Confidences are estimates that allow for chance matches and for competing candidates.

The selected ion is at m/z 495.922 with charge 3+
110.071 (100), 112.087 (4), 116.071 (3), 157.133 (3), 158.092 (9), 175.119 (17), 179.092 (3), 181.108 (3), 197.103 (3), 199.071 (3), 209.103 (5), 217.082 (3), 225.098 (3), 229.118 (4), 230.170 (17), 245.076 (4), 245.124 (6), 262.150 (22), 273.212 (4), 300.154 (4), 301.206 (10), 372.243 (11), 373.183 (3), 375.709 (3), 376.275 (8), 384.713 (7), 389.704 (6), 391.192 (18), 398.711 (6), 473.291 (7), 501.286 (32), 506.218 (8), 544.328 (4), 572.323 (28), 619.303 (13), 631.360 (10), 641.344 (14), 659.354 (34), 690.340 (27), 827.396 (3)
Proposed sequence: (+229.16)-AAEASHALDESR
Conf.: 99%
Modified residues: a TMT 6/10/11-plex tag on the N-terminus | Theoretical neutral mass: 1484.7422 Da | Matched intensity: 94% | Cleavages seen: 11 of 11 | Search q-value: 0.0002 | Protein: Uncharacterized protein (CHLRE_06g278700v5, A0A2K3DPG6) | Protein's organism: Chlamydomonas reinhardtii | Neutral mass: 1484.744 Da | Residues the ladder does not order: none
Labelled peaks: y1 175.119 | y2 262.150 | y3 391.192 | y4 506.218 | y5 619.303 | y6 690.340 | y7 827.396 | b1 301.206 | b2 372.243 | b3 501.286 | b4 572.323 | b5 659.354 | b6^2 398.711 | y1-NH3 158.092 | y2-NH3 245.124 | y3-H2O 373.183 | b5-H2O 641.344 | b6-H2O^2 389.704 | a1 273.212 | a3 473.291 | a4 544.328 | a5 631.360 | int. HA-CO 181.108 | int. SH-CO 197.103 | int. ES-H2O 199.071 | int. HA 209.103 | int. ES 217.082 | int. SH 225.098 | int. LD 229.118 | int. DE 245.076 | int. ALD 300.154 | imm H 110.071 | imm R-NH3 112.087 | whole tag 230.170

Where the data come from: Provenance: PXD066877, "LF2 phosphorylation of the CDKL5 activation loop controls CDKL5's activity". Taxon: Chlamydomonas reinhardtii. Experimental condition: method: TMT 6-plex, Q Exactive Plus. Proteins were cut into peptides with trypsin. Fragmentation type: HCD.